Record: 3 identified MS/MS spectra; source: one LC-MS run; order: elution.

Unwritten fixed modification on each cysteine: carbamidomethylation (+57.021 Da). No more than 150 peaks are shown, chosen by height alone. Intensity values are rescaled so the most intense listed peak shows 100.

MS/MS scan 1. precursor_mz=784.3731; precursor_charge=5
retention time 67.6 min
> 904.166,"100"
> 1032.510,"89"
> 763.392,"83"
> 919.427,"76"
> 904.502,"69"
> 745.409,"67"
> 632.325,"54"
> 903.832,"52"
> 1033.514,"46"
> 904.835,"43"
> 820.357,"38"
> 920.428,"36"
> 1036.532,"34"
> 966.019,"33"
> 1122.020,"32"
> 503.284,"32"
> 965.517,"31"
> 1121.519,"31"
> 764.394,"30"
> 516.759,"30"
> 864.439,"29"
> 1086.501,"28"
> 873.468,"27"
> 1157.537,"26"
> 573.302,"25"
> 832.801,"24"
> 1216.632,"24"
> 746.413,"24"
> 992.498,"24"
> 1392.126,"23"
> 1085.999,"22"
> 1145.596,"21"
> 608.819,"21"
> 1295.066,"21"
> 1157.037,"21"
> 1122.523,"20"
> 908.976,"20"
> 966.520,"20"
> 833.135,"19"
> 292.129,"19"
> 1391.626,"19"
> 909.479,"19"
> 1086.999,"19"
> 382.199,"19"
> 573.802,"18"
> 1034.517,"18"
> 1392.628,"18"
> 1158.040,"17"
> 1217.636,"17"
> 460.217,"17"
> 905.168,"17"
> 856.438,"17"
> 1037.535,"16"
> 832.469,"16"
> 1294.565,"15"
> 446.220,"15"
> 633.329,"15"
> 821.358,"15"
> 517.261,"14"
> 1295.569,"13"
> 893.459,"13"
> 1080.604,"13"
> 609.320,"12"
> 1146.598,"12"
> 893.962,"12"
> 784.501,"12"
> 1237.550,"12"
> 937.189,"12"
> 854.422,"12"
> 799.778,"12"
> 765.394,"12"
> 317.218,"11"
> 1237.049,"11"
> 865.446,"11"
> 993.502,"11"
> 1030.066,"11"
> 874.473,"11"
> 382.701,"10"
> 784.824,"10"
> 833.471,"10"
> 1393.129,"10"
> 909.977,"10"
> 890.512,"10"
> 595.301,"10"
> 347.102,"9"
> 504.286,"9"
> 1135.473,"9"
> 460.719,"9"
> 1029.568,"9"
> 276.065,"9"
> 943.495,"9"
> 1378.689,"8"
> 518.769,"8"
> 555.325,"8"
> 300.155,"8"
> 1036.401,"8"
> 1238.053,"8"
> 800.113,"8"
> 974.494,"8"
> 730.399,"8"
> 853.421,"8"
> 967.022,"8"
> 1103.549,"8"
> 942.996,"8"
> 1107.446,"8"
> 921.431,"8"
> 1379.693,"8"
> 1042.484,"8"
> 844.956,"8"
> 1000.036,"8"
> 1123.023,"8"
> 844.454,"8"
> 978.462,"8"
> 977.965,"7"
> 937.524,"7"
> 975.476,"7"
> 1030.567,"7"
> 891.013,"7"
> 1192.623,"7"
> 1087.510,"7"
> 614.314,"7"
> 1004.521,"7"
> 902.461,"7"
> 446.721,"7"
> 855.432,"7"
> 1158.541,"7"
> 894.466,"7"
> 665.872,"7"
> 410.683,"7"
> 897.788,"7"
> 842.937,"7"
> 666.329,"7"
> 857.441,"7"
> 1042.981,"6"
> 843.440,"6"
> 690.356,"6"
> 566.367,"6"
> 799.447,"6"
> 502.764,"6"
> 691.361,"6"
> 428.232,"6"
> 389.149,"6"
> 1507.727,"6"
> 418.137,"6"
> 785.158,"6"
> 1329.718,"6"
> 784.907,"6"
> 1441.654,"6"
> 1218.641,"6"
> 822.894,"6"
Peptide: AGYRAGEDVLLALDCAASEFYHEGEGVYQLEGEGLK via the M+1 peak
Certainty: 0.99
Mods: only the fixed ones
Share of listed intensity explained: 56%
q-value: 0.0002
Taxon: Cupriavidus necator
Fragment matches:
- 276.065: internal-DC
- 292.129: b3
- 300.155: internal-ALD
- 317.218: y3
- 347.102: internal-DCA
- 389.149: internal-LDC
- 410.683: b8++
- 418.137: internal-DCAA
- 428.232: y8-H2O++
- 460.217: b9++
- 460.719: b9++ M+1
- 503.284: y5
- 504.286: y5 M+1
- 516.759: b10++
- 517.261: b10++ M+1
- 518.769: y9++
- 573.302: b11++
- 573.802: b11++ M+1
- 608.819: b12++
- 609.320: b12++ M+1
- 614.314: y6-H2O
- 632.325: y6
- 633.329: y6 M+1
- 745.409: y7
- 746.413: y7 M+1
- 820.357: b8
- 821.358: b8 M+1
- 822.894: y15++
- 856.438: y8-NH3
- 857.441: y8-NH3 M+1
- 873.468: y8
- 874.473: y8 M+1
- 919.427: b9
- 920.428: b9 M+1
- 921.431: b9 M+2
- 977.965: y17++
- 978.462: y17++ M+1
- 1004.521: a10
- 1032.510: b10
- 1033.514: b10 M+1
- 1034.517: b10 M+2
- 1036.532: y9
- 1037.535: y9 M+1
- 1042.484: y18++
- 1042.981: y18++ M+1
- 1085.999: y19++
- 1086.501: y19++ M+1
- 1086.999: y19++ M+2
- 1087.510: y19++ M+3
- 1121.519: y20++
- 1122.020: y20++ M+1
- 1122.523: y20++ M+2
- 1123.023: y20++ M+3
- 1145.596: b11
- 1146.598: b11 M+1
- 1157.037: y21++
- 1157.537: y21++ M+1
- 1158.040: y21++ M+2
- 1158.541: y21++ M+3
- 1192.623: y11
- 1216.632: b12
- 1217.636: b12 M+1
- 1218.641: b12 M+2
- 1237.049: y22++
- 1237.550: y22++ M+1
- 1238.053: y22++ M+2
- 1294.565: y23++
- 1295.066: y23++ M+1
- 1295.569: y23++ M+2
- 1329.718: b13
- 1378.689: y13
- 1379.693: y13 M+1
- 1391.626: b26++
- 1392.126: b26++ M+1
- 1392.628: b26++ M+2
- 1393.129: b26++ M+3
- 1507.727: y14

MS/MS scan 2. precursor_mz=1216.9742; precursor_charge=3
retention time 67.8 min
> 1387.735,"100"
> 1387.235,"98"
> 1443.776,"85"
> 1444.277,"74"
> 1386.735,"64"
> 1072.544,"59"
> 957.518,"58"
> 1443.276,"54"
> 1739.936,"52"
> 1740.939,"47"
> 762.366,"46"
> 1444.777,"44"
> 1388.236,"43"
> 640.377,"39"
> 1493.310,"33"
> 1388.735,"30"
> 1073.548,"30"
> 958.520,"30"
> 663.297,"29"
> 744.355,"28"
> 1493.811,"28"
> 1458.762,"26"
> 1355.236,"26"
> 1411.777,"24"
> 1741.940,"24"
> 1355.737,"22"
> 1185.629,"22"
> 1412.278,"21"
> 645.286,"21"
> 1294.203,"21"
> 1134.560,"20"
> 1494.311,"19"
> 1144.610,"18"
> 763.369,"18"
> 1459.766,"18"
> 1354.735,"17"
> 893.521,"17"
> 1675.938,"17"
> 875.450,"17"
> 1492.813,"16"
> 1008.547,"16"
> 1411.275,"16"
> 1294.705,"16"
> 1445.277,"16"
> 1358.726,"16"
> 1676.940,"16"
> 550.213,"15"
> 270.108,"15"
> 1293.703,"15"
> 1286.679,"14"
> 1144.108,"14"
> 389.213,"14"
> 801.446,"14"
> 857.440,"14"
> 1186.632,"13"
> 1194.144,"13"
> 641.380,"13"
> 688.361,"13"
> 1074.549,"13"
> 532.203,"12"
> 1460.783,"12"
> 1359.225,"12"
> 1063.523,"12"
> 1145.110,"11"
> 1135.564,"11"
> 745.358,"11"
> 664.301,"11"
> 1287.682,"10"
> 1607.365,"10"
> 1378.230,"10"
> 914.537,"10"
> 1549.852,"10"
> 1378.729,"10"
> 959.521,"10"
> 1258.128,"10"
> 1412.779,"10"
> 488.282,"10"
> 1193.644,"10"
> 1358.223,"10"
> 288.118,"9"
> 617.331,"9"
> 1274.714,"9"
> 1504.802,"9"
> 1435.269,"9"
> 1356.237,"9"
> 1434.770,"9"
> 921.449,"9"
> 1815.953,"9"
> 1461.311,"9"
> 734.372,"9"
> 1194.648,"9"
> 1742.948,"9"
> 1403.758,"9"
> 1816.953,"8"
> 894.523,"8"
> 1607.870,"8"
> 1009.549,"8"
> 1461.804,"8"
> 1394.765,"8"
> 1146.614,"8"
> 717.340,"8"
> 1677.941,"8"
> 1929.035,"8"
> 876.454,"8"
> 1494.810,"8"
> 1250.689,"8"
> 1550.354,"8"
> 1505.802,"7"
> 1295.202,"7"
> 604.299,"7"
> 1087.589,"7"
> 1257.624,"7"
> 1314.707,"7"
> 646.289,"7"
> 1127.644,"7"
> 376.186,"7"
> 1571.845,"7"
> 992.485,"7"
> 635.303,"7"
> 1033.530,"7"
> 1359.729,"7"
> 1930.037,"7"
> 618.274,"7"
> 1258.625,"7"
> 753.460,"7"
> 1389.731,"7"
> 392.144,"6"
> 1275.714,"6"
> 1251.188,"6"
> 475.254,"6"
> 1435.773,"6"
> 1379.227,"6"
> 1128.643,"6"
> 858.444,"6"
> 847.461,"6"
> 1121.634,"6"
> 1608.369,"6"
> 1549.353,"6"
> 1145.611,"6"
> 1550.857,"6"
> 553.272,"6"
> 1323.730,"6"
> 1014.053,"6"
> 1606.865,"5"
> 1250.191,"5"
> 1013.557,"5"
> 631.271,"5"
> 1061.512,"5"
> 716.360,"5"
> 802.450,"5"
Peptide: GTEFDLVIGESLVNFTGKPAIATTIN(deam)GM(ox)LPGPTLR via the M+2 peak
Certainty: 0.90
Mods: deamidation on N26 and oxidation on M28
Share of listed intensity explained: 84%
Taxon: Cupriavidus necator
Fragment matches:
- 270.108: b3-H2O
- 288.118: b3
- 376.186: internal-FDL
- 392.144: internal-EFD
- 475.254: internal-FDLV
- 532.203: b5-H2O
- 550.213: b5
- 635.303: a6
- 640.377: y6
- 641.380: y6 M+1
- 645.286: b6-H2O
- 646.289: b6-H2O M+1
- 663.297: b6
- 664.301: b6 M+1
- 734.372: a7
- 744.355: b7-H2O
- 745.358: b7-H2O M+1
- 753.460: y7
- 762.366: b7
- 763.369: b7 M+1
- 847.461: a8
- 857.440: b8-H2O
- 858.444: b8-H2O M+1
- 875.450: b8
- 876.454: b8 M+1
- 893.521: y9-CH4SO
- 894.523: y9-CH4SO M+1
- 957.518: y9
- 958.520: y9 M+1
- 959.521: y9 M+2
- 1008.547: y10-CH4SO
- 1009.549: y10-CH4SO M+1
- 1013.557: y20++
- 1014.053: y20++ M+1
- 1061.512: b10
- 1072.544: y10
- 1073.548: y10 M+1
- 1074.549: y10 M+2
- 1121.634: y11-CH4SO
- 1144.108: y22++
- 1144.610: y22++ M+1
- 1145.110: y22++ M+2
- 1145.611: y22++ M+3
- 1185.629: y11
- 1186.632: y11 M+1
- 1193.644: y23++
- 1194.144: y23++ M+1
- 1194.648: y23++ M+2
- 1250.191: y24++
- 1250.689: y24++ M+1
- 1251.188: y24++ M+2
- 1286.679: y12
- 1287.682: y12 M+1
- 1293.703: y25++
- 1294.203: y25++ M+1
- 1294.705: y25++ M+2
- 1295.202: y25++ M+3
- 1323.730: y13-CH4SO
- 1354.735: y27-CH4SO++
- 1355.236: y27-CH4SO++ M+1
- 1355.737: y27-CH4SO++ M+2
- 1356.237: y27-CH4SO++ M+3
- 1358.223: y26++
- 1358.726: y26++ M+1
- 1359.225: y26++ M+2
- 1359.729: y26++ M+3
- 1378.230: y27-NH3++
- 1378.729: y27-NH3++ M+1
- 1379.227: y27-NH3++ M+2
- 1386.735: y27++
- 1387.235: y27++ M+1
- 1387.735: y27++ M+2
- 1388.236: y27++ M+3
- 1394.765: y14-CH4SO
- 1411.275: y28-CH4SO++
- 1411.777: y28-CH4SO++ M+1
- 1412.278: y28-CH4SO++ M+2
- 1412.779: y28-CH4SO++ M+3
- 1434.770: y28-NH3++
- 1435.269: y28-NH3++ M+1
- 1435.773: y28-NH3++ M+2
- 1443.276: y28++
- 1443.776: y28++ M+1
- 1444.277: y28++ M+2
- 1444.777: y28++ M+3
- 1458.762: y14
- 1459.766: y14 M+1
- 1492.813: y29++
- 1493.310: y29++ M+1
- 1493.811: y29++ M+2
- 1494.311: y29++ M+3
- 1549.353: y30++
- 1549.852: y30++ M+1
- 1550.354: y30++ M+2
- 1550.857: y30++ M+3
- 1571.845: y15
- 1606.865: y31++
- 1607.365: y31++ M+1
- 1607.870: y31++ M+2
- 1608.369: y31++ M+3
- 1675.938: y17-CH4SO
- 1676.940: y17-CH4SO M+1
- 1677.941: y17-CH4SO M+2
- 1739.936: y17
- 1740.939: y17 M+1
- 1741.940: y17 M+2
- 1742.948: y17 M+3

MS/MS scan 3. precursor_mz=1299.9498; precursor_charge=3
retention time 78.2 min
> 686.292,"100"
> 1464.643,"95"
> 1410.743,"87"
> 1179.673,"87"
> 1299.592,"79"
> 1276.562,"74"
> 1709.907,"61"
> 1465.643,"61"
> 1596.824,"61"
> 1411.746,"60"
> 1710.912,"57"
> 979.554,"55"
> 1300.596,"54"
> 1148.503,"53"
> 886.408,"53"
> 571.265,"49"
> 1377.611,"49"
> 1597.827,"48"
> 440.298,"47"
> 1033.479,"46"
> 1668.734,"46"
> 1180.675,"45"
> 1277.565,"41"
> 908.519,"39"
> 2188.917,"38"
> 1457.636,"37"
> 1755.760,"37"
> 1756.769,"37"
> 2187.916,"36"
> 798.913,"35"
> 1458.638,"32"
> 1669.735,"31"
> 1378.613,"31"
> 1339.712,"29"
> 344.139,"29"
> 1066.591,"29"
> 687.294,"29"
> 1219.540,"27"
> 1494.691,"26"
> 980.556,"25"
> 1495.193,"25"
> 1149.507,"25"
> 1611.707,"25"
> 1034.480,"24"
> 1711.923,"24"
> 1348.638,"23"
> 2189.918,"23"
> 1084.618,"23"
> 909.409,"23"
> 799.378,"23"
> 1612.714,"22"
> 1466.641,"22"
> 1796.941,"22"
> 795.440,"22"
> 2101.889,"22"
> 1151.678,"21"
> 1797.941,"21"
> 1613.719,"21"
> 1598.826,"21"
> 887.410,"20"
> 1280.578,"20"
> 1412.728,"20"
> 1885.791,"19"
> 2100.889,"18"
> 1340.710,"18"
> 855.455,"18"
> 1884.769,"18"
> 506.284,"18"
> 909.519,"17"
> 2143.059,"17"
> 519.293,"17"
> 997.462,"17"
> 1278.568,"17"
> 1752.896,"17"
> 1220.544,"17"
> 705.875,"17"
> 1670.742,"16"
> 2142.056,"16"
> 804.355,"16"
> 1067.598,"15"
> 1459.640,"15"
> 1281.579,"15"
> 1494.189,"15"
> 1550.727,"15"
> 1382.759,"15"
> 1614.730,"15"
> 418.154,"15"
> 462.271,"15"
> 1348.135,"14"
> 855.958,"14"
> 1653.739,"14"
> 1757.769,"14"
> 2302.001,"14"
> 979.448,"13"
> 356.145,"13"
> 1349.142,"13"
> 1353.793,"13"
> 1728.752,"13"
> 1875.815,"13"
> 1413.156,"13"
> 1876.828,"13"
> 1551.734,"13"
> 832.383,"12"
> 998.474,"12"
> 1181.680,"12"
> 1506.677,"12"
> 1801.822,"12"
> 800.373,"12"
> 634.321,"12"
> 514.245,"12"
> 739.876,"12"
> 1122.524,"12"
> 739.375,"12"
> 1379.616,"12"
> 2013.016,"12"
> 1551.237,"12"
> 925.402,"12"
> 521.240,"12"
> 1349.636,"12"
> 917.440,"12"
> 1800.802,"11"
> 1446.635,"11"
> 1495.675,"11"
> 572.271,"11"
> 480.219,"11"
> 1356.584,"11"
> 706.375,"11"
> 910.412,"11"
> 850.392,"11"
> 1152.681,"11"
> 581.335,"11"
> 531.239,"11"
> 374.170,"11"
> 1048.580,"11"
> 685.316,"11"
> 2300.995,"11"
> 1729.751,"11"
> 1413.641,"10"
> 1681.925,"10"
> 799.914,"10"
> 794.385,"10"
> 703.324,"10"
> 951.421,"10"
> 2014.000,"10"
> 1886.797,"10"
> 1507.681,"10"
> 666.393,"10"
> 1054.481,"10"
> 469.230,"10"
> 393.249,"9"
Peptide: RLGLPEEIASICAWLSSEESGFSTGADFSLN(deam)GGLHMG via the M+1 peak
Certainty: 0.90
Mods: deamidation on N31
Share of listed intensity explained: 70%
Taxon: Cupriavidus necator
Fragment matches:
- 344.139: y3
- 356.145: internal-PEE
- 418.154: internal-CAW
- 440.298: b4
- 469.230: internal-LPEE
- 514.245: y5
- 531.239: internal-ICAW
- 571.265: y6
- 572.271: y6 M+1
- 581.335: b11-H2O++
- 666.393: b6
- 686.292: y7
- 687.294: y7 M+1
- 705.875: b13++
- 706.375: b13++ M+1
- 795.440: b7
- 798.913: b14++
- 799.378: y8
- 855.455: b15++
- 855.958: b15++ M+1
- 886.408: y9
- 887.410: y9 M+1
- 908.519: b8
- 909.519: b8 M+1
- 979.554: b9
- 980.556: b9 M+1
- 1033.479: y10
- 1034.480: y10 M+1
- 1048.580: b10-H2O
- 1066.591: b10
- 1067.598: b10 M+1
- 1148.503: y11
- 1149.507: y11 M+1
- 1151.678: a11
- 1152.681: a11 M+1
- 1179.673: b11
- 1180.675: b11 M+1
- 1181.680: b11 M+2
- 1219.540: y12
- 1220.544: y12 M+1
- 1276.562: y13
- 1277.565: y13 M+1
- 1278.568: y13 M+2
- 1339.712: b12
- 1340.710: b12 M+1
- 1377.611: y14
- 1378.613: y14 M+1
- 1379.616: y14 M+2
- 1410.743: b13
- 1411.746: b13 M+1
- 1446.635: y15-H2O
- 1464.643: y15
- 1465.643: y15 M+1
- 1466.641: y15 M+2
- 1596.824: b14
- 1597.827: b14 M+1
- 1598.826: b14 M+2
- 1611.707: y16
- 1612.714: y16 M+1
- 1613.719: y16 M+2
- 1614.730: y16 M+3
- 1668.734: y17
- 1669.735: y17 M+1
- 1670.742: y17 M+2
- 1709.907: b15
- 1710.912: b15 M+1
- 1711.923: b15 M+2
- 1755.760: y18
- 1756.769: y18 M+1
- 1757.769: y18 M+2
- 1796.941: b16
- 1797.941: b16 M+1
- 2013.016: b18
- 2100.889: y21
- 2101.889: y21 M+1
- 2142.056: b19
- 2143.059: b19 M+1
- 2187.916: y22
- 2188.917: y22 M+1
- 2189.918: y22 M+2
- 2300.995: y23
- 2302.001: y23 M+1

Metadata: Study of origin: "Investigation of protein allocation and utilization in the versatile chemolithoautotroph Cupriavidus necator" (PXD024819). Species sampled: Cupriavidus necator H16. Sample conditions: strain: H16 (DSM 428); genome: GCA_000009285.2; material: whole cells; setting: chemostat steady state; medium: minimal medium, ammonium limitation (fructose carbon source); dilution rate: 0.20 per hour. The digestion used trypsin. Peptides were fragmented with HCD and the spectra were recorded on Q Exactive HF.